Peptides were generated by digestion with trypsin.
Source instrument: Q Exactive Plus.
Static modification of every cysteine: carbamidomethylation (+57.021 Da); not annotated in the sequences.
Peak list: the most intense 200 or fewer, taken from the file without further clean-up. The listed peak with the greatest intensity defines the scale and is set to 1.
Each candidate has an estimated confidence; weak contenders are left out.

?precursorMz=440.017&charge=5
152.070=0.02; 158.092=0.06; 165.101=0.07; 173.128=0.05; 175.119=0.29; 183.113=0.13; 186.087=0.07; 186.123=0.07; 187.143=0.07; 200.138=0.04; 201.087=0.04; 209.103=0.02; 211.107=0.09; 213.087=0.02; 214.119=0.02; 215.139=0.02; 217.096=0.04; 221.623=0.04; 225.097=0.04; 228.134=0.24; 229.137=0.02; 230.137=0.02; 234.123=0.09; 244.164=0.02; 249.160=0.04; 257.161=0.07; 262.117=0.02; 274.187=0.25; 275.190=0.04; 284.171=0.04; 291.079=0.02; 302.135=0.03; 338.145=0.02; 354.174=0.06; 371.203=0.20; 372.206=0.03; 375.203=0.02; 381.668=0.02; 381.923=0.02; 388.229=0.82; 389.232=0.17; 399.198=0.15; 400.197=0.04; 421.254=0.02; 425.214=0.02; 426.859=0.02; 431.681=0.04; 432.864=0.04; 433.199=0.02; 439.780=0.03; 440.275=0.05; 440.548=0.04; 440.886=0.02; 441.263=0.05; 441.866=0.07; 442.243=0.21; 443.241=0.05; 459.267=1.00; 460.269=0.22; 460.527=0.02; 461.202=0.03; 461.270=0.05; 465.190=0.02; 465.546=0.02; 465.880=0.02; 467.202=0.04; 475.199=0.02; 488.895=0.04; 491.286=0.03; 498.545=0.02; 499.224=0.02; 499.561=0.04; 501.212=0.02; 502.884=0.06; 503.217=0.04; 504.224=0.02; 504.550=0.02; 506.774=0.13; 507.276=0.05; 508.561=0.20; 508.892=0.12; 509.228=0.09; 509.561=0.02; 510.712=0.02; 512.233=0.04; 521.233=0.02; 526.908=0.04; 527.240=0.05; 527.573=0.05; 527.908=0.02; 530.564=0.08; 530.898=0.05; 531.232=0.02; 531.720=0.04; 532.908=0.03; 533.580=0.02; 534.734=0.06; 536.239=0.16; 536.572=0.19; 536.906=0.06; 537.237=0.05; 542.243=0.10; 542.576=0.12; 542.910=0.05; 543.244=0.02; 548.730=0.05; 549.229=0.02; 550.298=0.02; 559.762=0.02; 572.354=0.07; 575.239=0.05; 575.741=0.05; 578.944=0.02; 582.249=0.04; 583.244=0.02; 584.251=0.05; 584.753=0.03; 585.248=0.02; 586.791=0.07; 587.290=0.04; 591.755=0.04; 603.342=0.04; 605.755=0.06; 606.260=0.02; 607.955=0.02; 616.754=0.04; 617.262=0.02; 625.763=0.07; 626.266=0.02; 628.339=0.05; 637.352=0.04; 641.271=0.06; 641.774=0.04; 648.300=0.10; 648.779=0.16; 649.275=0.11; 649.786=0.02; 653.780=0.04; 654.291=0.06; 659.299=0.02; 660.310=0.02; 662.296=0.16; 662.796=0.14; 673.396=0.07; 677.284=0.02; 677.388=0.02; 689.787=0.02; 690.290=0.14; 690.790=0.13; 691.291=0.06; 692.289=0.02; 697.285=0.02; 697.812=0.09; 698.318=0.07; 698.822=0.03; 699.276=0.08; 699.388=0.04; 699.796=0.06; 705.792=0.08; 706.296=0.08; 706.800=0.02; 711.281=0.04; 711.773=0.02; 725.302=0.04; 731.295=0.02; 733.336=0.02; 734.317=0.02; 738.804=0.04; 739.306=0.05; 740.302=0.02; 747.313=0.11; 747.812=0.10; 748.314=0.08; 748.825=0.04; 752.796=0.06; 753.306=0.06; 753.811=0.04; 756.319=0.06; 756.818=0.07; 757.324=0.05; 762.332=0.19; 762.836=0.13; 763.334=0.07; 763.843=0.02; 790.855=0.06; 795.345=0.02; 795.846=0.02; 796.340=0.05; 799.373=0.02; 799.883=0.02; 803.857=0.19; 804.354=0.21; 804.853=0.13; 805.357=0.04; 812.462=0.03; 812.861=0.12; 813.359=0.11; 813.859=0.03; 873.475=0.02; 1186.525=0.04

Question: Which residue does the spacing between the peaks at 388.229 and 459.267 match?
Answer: A residue mass of 71.037, that of alanine (A), matches the observed gap of 71.038.

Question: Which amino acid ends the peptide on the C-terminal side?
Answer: Arginine [R].

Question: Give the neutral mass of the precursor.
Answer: Result 2195.049 Da; calc: (m/z − 1.00728) × 5.

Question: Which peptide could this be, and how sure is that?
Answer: LNFSHGTHEYHAETIANVR [secure, 99%]

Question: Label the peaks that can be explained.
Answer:
* 158.09 = y1-NH3
* 175.12 = y1
* 186.09 = int. AN
* 186.12 = int. NV-CO
* 187.14 = int. TI-CO
* 200.14 = a2
* 201.09 = int. AE
* 209.10 = int. HA
* 211.11 = b2-NH3
* 214.12 = int. NV
* 215.14 = int. TI
* 221.62 = y4-NH3++
* 225.10 = int. SH
* 228.13 = b2
* 229.14 = b2 isotope
* 230.14 = y4++
* 234.12 = int. NF-CO
* 257.16 = y2-NH3
* 262.12 = int. NF
* 274.19 = y2
* 275.19 = y2 isotope
* 302.14 = int. AET
* 338.15 = int. HAE
* 371.20 = y3-NH3
* 372.21 = y3-NH3 isotope
* 375.20 = b3
* 388.23 = y3
* 389.23 = y3 isotope
* 441.87 = b11+++
* 442.24 = y4-NH3
* 459.27 = y4
* 460.27 = y4 isotope
* 461.27 = y4 2nd isotope
* 465.55 = b12+++
* 465.88 = b12+++ isotope
* 501.21 = int. EYHA
* 508.56 = b13+++
* 508.89 = b13+++ isotope
* 509.23 = b13+++ 2nd isotope
* 509.56 = b13+++ 3rd isotope
* 512.23 = b9++
* 542.24 = b14+++
* 542.58 = b14+++ isotope
* 542.91 = b14+++ 2nd isotope
* 543.24 = b14+++ 3rd isotope
* 572.35 = y5
* 578.94 = y15+++
* 607.96 = y16+++
* 653.78 = b11-NH3++
* 662.30 = b11++
* 662.80 = b11++ isotope
* 673.40 = y6
* 697.81 = b12++
* 698.32 = b12++ isotope
* 698.82 = b12++ 2nd isotope
* 762.33 = b13++
* 762.84 = b13++ isotope
* 763.33 = b13++ 2nd isotope
* 763.84 = b13++ 3rd isotope
* 803.86 = b14-H2O++
* 804.35 = b14-H2O++ isotope
* 804.85 = b14-H2O++ 2nd isotope
* 805.36 = b14-H2O++ 3rd isotope
* 812.86 = b14++
* 813.36 = b14++ isotope
* 813.86 = b14++ 2nd isotope
* 873.48 = y8
* 1186.53 = b10

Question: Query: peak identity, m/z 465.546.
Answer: m/z 465.546 is due to b12+++, that is, the first 12 residues (LNFSHGTHEYHA), charge 3+.